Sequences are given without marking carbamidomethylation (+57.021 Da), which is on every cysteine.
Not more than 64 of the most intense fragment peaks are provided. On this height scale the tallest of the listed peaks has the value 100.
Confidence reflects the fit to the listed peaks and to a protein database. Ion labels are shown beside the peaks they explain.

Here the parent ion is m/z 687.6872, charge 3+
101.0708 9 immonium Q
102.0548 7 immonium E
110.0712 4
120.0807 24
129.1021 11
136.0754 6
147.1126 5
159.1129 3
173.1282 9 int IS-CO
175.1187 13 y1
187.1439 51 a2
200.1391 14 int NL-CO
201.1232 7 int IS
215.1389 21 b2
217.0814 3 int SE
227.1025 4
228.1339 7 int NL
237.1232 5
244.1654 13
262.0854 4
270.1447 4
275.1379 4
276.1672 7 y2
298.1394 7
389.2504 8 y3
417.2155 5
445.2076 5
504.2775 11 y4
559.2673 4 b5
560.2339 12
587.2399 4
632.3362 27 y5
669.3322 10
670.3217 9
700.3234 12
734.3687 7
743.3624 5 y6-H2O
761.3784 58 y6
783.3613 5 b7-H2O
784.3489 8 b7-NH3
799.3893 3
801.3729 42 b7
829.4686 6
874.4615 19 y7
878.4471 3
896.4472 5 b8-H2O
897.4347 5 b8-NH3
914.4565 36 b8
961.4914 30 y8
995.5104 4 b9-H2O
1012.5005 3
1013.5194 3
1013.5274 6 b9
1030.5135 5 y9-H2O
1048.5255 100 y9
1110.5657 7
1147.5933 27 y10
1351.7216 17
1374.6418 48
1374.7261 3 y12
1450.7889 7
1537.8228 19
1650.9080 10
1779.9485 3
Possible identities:
1) TISEQQNLVSSLEQDLTR [99%]
Molecular formula: C85H145N25O34
Monoisotopic mass: 2060.0386 Da
Precursor mass error: +0.6 ppm
Matched intensity: 66%
Bond coverage: 14 of 17
Neutral mass: 2060.040 Da
Order taken from the database: T1-I2, S3-Q5

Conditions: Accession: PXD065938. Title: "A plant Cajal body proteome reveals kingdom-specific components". Species sampled: Nicotiana benthamiana. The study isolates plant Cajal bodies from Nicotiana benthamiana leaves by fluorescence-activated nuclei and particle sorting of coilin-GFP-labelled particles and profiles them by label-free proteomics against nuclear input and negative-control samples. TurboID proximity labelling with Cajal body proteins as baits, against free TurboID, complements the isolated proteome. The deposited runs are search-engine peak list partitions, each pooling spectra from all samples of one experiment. Sample conditions: material: leaf nuclear fractions and isolated Cajal bodies; extract: fluorescence-activated sorted nuclei and particles, crosslink reversed; method: label-free, Orbitrap Exploris 480, top20 HCD; pooled peak list. The proteins had been digested by trypsin. The peak lists were processed by MaxQuant, which moves fragments of known charge to their 1+ m/z.